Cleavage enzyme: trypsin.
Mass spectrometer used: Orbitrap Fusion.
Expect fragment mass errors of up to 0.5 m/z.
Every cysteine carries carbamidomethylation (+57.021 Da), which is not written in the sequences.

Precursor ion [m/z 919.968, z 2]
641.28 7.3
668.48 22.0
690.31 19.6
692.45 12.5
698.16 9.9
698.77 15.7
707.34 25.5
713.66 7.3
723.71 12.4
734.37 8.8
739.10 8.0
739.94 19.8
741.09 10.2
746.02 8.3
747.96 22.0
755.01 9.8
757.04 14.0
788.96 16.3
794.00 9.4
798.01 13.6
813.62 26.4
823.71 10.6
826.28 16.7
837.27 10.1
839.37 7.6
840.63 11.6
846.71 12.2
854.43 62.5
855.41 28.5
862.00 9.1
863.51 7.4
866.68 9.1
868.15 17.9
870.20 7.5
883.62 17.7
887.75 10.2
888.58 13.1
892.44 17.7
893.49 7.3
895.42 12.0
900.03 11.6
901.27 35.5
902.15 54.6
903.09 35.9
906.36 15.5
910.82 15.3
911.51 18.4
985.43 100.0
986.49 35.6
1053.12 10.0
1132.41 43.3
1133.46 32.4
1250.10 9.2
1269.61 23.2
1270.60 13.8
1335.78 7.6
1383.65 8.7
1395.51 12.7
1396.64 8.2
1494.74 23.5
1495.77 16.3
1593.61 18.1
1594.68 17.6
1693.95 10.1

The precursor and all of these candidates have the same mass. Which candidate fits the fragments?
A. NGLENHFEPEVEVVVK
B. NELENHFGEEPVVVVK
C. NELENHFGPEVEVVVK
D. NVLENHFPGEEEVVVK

D; NVLENHFPGEEEVVVK. The counts of b and y ions that match are 7 for A, 7 for B, 7 for C and 16 for D.

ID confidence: very strong
Fragment assignments: 690.31 -> b6-17, 692.45 -> y12^2, 707.34 -> b6, 747.96 -> b13^2 or y13-18^2, 757.04 -> y13^2, 813.62 -> y14^2, 826.28 -> a7, 837.27 -> b7-17, 854.43 -> b7, 855.41 -> b7 isotope, 870.20 -> y8-18, 888.58 -> y8, 910.82 -> parent-18^2, 985.43 -> y9, 986.49 -> y9 isotope, 1132.41 -> y10, 1133.46 -> y10 isotope, 1269.61 -> y11, 1270.60 -> y11 isotope, 1383.65 -> y12, 1395.51 -> b12, 1396.64 -> b12 isotope, 1494.74 -> b13, 1495.77 -> b13 isotope, 1593.61 -> b14, 1594.68 -> b14 isotope